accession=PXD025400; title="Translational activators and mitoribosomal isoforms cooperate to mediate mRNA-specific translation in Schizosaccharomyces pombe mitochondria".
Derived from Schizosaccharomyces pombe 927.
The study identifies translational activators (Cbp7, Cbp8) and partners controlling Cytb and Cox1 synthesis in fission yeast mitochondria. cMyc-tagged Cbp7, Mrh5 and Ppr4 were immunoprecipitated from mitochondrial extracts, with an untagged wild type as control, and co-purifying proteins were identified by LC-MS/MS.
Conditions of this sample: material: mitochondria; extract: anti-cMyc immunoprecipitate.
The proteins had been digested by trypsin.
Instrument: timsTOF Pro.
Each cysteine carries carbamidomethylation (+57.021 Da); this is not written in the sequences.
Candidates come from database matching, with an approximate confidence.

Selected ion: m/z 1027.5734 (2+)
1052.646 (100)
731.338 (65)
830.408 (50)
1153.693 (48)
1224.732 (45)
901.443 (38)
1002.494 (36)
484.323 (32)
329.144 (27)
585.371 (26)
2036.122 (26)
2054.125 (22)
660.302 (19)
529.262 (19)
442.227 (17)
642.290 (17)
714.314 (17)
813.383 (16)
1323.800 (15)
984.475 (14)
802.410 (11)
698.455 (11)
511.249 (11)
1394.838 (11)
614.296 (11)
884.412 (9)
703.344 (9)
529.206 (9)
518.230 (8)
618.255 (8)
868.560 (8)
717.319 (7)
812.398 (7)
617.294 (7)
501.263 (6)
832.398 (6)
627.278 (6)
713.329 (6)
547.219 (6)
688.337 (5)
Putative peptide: NVDISMAVATPSGLITPVIR [0.99]
Modified residues: none; Theoretical neutral mass: 2053.1242 Da; Error: +3.9 ppm; Matched intensity: 88%; Bonds covered: 12 of 19; Protein: Dihydrolipoyllysine-residue acetyltransferase component of pyruvate dehydrogenase complex, mitochondrial (lat1, O59816); Residues: 343-362; Observed mass: 2053.132 Da
Annotation:
mz,ion
484.323,y4
585.371,y5
698.455,y6
868.560,y8
1052.646,y10
1153.693,y11
1224.732,y12
1323.800,y13
1394.838,y14
329.144,b3
442.227,b4
529.262,b5
660.302,b6
731.338,b7
830.408,b8
901.443,b9
1002.494,b10
511.249,b5-H2O
642.290,b6-H2O
713.329,b7-H2O
714.314,b7-NH3
812.398,b8-H2O
813.383,b8-NH3
884.412,b9-NH3
984.475,b10-H2O
501.263,a5
703.344,a7
802.410,a8
2054.125,precursor